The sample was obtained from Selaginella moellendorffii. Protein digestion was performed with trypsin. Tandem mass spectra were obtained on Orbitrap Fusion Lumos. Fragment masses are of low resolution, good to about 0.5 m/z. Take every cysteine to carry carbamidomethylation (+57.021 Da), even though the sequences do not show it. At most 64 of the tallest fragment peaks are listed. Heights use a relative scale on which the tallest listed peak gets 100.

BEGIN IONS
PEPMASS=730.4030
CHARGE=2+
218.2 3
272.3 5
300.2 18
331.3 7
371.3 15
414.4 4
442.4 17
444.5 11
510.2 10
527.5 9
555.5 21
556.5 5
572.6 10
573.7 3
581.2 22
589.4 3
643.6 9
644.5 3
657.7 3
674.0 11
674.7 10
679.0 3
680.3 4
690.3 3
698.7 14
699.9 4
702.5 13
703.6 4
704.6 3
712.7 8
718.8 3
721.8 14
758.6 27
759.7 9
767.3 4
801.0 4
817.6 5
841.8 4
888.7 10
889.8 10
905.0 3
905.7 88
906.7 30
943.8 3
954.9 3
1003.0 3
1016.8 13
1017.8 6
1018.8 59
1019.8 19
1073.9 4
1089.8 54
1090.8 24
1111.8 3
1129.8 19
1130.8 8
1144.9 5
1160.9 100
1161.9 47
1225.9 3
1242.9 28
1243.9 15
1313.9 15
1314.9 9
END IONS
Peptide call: LWAAIM[+15.9949]DAQLLAK
Estimated confidence: 0.99
Mods: oxidation on M6
Elemental formula: C67H110N16O18S
Monoisotopic mass: 1458.7905 Da
Mass error: +0.7 ppm
Bonds covered: 12 of 12
From protein: Bet v I/Major latex protein domain-containing protein (SELMODRAFT_164509, D8QP06)
Position in protein: 19-31
Taxon: Selaginella moellendorffii
Order not shown by the fragments: none
Fragment annotation:
| m/z | ion |
|---|---|
| 218.2 | y2 |
| 272.3 | a2 |
| 331.3 | y3 |
| 414.4 | a4 |
| 442.4 | b4 |
| 444.5 | y4 |
| 510.2 | y9++ |
| 527.5 | a5 |
| 555.5 | b5 |
| 556.5 | b5 isotope |
| 572.6 | y5 |
| 573.7 | y5 isotope |
| 581.2 | y11++ |
| 643.6 | y6 |
| 644.5 | y6 isotope |
| 674.0 | y12++ |
| 702.5 | b6 |
| 703.6 | b6 isotope |
| 721.8 | precursor-H2O++ |
| 758.6 | y7 |
| 759.7 | y7 isotope |
| 817.6 | b7 |
| 888.7 | b8 |
| 905.7 | y8 |
| 906.7 | y8 isotope |
| 1016.8 | b9 |
| 1017.8 | b9 isotope |
| 1018.8 | y9 |
| 1019.8 | y9 isotope |
| 1089.8 | y10 |
| 1090.8 | y10 isotope |
| 1111.8 | b10-H2O |
| 1129.8 | b10 |
| 1130.8 | b10 isotope |
| 1160.9 | y11 |
| 1161.9 | y11 isotope |
| 1225.9 | b11-NH3 |
| 1242.9 | b11 |
| 1243.9 | b11 isotope |
| 1313.9 | b12 |
| 1314.9 | b12 isotope |